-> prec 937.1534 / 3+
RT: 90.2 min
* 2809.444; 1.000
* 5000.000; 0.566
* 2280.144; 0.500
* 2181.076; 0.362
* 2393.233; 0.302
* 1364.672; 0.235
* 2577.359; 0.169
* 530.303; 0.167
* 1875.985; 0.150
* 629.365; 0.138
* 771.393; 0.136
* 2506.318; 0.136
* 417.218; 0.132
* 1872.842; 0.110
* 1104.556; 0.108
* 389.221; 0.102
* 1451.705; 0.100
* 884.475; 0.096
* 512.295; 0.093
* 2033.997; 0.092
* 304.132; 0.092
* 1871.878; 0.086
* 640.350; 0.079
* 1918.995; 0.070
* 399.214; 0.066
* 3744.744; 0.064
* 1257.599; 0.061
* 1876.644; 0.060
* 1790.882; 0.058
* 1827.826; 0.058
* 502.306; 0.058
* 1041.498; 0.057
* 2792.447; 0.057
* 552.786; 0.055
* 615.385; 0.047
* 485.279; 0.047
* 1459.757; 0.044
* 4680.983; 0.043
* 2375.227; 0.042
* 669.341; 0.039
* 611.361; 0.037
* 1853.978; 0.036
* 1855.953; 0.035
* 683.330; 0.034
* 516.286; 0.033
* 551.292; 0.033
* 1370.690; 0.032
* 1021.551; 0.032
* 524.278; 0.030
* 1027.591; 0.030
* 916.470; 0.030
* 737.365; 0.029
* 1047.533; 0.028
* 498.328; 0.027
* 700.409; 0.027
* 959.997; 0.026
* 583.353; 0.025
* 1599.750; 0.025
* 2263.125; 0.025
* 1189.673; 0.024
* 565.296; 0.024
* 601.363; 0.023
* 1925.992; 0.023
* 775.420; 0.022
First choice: TMALLVFDKPLESPYGYLMQISHR
Probability: 65%
Other contenders: TMALLVFDKPLESPYGYLMQLSHR - 35%
Peak labels for the leading candidate:
304.132 → b3
389.221 → a4
399.214 → y3
417.218 → b4
502.306 → a5
512.295 → y4
524.278 → y8++
530.303 → b5
552.786 → y9++
611.361 → b6-H2O
629.365 → b6
640.350 → y5
771.393 → y6
884.475 → y7
959.997 → y16++
1047.533 → y8
1104.556 → y9
1364.672 → y11
1451.705 → y12
1790.882 → y15
1918.995 → y16
1925.992 → b17
2033.997 → y17
2181.076 → y18
2263.125 → y19-NH3
2280.144 → y19
2375.227 → y20-H2O
2393.233 → y20
2506.318 → y21
2577.359 → y22
2809.444 → p

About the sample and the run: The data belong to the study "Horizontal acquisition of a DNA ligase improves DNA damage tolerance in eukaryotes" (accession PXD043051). The material is from Adineta vaga. Sample conditions: material: whole animal soluble protein extract. Proteins were subjected to digestion with trypsin. Note that the instrument was timsTOF Pro.